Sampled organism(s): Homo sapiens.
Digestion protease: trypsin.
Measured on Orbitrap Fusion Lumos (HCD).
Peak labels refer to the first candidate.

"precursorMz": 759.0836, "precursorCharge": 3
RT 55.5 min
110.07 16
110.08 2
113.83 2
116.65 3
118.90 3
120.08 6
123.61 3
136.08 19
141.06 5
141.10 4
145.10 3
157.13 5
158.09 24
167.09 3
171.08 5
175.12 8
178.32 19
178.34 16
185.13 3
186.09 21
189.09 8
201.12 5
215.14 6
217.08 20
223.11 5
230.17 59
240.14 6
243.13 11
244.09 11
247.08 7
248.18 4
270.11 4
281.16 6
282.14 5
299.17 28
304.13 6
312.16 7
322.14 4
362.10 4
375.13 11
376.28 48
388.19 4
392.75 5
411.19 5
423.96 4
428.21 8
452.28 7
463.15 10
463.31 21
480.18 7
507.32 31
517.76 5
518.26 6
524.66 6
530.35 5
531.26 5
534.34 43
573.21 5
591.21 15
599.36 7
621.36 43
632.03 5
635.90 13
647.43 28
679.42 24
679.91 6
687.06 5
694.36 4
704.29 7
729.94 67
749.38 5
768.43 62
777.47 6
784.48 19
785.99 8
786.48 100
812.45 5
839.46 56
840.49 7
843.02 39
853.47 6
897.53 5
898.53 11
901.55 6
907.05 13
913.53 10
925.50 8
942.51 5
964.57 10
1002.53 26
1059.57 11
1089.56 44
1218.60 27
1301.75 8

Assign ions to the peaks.
376.28 y1
463.31 y2
534.34 y3
647.43 y4
784.48 y5
392.75 y5^2+
913.53 y6
635.90 y7^2+
679.42 y8^2+
729.94 y9^2+
786.48 y10^2+
843.02 y11^2+
907.05 y12^2+
964.57 y13^2+
687.06 y14^3+
217.08 b2
463.15 b4
591.21 b5
704.29 b6
777.47 y10-18^2+
898.53 y12-17^2+
189.09 a2
157.13 int. LA-28
185.13 int. LA
215.14 int. IT
244.09 int. DQ
247.08 int. DM
375.13 int. MDQ
110.07 Imm-H
230.17 cleaved tag

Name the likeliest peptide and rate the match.
TDMDQIITSK[TMT6plex]EHLASK[TMT6plex] - 99%